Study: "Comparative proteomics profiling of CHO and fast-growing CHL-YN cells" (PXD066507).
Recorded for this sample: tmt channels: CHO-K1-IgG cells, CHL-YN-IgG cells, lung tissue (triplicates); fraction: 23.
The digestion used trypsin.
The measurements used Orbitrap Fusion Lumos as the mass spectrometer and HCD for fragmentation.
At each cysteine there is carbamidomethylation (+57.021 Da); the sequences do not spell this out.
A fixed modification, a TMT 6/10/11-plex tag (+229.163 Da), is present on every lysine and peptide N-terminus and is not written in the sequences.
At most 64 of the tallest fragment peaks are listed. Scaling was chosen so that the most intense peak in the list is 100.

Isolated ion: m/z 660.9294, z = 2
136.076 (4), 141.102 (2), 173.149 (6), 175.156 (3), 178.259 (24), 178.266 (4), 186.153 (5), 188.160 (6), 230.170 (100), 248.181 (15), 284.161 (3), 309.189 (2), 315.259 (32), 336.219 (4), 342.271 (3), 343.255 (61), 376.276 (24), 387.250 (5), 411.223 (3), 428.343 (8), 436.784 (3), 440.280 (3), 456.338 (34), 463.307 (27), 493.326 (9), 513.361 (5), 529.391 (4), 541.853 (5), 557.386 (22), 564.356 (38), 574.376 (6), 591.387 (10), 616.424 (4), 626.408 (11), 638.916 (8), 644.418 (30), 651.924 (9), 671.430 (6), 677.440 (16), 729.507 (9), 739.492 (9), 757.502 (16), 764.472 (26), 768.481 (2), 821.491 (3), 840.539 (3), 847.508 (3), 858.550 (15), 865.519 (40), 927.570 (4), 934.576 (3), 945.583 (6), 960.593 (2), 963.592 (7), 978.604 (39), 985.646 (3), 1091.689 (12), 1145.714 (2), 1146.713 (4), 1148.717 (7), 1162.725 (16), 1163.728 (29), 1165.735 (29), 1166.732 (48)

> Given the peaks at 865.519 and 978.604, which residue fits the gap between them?
Observed difference: 113.085. Matching residue: leucine or isoleucine (L/I). Residue mass: 113.084.

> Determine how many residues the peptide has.
A total of 8 residues.

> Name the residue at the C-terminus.
Lysine (K)

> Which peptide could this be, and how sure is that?
LLTSITSK
Confidence: confident

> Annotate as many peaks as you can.
ion	m/z
y1	376.28
y2	463.31
y3	564.36
y4	677.44
y5	764.47
y6	865.52
y7	978.60
b1	343.26
b2	456.34
b3	557.39
b4	644.42
b5	757.50
b6	858.55
b7	945.58
y6-H2O	847.51
y7-H2O	960.59
b4-H2O	626.41
b5-H2O	739.49
b6-H2O	840.54
b7-H2O	927.57
a1	315.26
a2	428.34
a3	529.39
a4	616.42
a5	729.51
precursor-H2O++	651.92
cleaved tag	230.17

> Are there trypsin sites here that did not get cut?
None present.

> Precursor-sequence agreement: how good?
Compared with the calculated m/z (660.9288), the error amounts to +0.9 ppm.

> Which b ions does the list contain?
b1, b2, b3, b4, b5, b6 and b7.

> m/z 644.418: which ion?
The signal at m/z 644.418 is annotated b4: the first 4 residues (LLTS), charge 1+.